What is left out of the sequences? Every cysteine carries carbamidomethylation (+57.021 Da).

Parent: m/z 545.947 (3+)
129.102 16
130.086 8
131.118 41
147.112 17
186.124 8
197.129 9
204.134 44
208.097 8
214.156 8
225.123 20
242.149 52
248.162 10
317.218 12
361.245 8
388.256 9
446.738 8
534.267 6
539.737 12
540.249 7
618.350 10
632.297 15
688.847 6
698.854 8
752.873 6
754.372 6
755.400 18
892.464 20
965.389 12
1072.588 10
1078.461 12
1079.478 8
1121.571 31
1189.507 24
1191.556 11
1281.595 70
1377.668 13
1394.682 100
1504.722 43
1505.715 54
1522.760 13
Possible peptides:
  LQICTQHHTEAIGK: 0.99
Chemical formula: C69H114N22O22S | Theoretical neutral mass: 1634.8199 Da | Bond coverage: 11 of 13 | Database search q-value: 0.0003 | Precursor neutral mass: 1634.819 Da | Order not shown by the fragments: T5-Q6, T9-E10
Fragment assignments: 129.102 [y1-18], 130.086 [y1-17], 147.112 [y1], 186.124 [y2-18], 204.134 [y2], 214.156 [a2], 225.123 [b2-17], 242.149 [b2], 317.218 [y3], 388.256 [y4], 446.738 [y8^2], 618.350 [y6], 632.297 [y11-18^2], 688.847 [y12-18^2], 752.873 [y13-18^2], 755.400 [y7], 892.464 [y8], 1121.571 [y10], 1281.595 [y11], 1377.668 [y12-17], 1394.682 [y12], 1504.722 [y13-18], 1505.715 [y13-17], 1522.760 [y13]

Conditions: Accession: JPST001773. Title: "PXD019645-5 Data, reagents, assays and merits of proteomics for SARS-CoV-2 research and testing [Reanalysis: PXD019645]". The digesting enzyme was trypsin. Mass spectrometer used: Orbitrap Fusion Lumos.